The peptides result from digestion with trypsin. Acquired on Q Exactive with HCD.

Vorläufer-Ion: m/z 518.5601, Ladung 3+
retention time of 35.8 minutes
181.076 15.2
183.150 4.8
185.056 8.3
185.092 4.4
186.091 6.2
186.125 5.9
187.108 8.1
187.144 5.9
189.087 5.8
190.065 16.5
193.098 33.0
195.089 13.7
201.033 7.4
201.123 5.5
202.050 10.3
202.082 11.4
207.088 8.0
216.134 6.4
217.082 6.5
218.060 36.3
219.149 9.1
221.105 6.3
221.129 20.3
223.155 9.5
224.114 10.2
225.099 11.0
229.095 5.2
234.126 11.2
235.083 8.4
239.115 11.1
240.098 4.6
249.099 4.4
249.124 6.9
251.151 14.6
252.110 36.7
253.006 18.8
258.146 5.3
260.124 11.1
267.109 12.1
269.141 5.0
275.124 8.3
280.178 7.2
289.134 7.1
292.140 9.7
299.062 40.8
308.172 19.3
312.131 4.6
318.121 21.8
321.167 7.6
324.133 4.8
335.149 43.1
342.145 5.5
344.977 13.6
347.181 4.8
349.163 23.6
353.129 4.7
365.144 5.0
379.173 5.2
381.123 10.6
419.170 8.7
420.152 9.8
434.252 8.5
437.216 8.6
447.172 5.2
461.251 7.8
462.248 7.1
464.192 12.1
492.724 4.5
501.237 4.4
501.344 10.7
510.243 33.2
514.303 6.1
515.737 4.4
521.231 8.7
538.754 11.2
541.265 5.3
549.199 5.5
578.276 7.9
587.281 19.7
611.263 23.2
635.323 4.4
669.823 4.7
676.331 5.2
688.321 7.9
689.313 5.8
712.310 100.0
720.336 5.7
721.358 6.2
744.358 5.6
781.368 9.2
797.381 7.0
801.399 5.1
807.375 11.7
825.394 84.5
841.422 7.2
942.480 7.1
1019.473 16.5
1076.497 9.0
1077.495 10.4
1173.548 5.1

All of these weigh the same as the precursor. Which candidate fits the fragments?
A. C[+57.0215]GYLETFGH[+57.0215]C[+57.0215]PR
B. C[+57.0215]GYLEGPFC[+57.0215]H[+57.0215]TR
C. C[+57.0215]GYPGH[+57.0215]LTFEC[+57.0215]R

C (C[+57.0215]GYPGH[+57.0215]LTFEC[+57.0215]R). Matched b and y ions stand at 4 for A, 4 for B and 14 for C.

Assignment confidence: 90%
Peak labels:
335.15: y2
464.19: y3
611.26: y4
712.31: y5
825.39: y6
1019.47: y7
510.24: y7^2
1076.50: y8
538.75: y8^2
1173.55: y9
587.28: y9^2
218.06: b2
381.12: b3
365.14: b6^2
318.12: y2-NH3
447.17: y3-NH3
807.38: y6-H2O
501.24: y7-H2O^2
578.28: y9-H2O^2
688.32: y11-H2O^2
190.07: a2
353.13: a3
221.13: int(TF-CO)
224.11: int(GH[+57.0215]-CO)
249.12: int(TF)
252.11: int(GH[+57.0215])
280.18: int(H[+57.0215]L-CO)
308.17: int(H[+57.0215]L)
349.16: int(PGH[+57.0215])
462.25: int(PGH[+57.0215]L)
1077.50: y8+i